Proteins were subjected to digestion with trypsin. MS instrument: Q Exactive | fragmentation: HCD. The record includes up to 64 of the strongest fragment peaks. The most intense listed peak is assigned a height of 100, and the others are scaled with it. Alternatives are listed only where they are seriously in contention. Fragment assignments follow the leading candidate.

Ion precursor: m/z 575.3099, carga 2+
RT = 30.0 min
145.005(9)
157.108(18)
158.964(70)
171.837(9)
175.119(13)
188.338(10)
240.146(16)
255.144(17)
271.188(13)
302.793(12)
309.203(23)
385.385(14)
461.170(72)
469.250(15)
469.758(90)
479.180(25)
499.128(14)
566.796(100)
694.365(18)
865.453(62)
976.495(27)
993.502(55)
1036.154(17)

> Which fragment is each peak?
175.12 -> y1 +R, 865.45 -> y8, 993.50 -> y9 +Q, 469.25 -> b4, 694.37 -> b6 +PQ, 157.11 -> y1-H2O, 255.14 -> y2-NH3, 976.50 -> y9-NH3, 566.80 -> p-NH3(2+)

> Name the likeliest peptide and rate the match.
RQPSPQPSPR
How sure: 99%
Runners-up: none

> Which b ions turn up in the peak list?
b4 and b6.

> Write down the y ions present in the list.
y1, y8 and y9.

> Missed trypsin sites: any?
The chain stayed uncut after R1, which makes 1.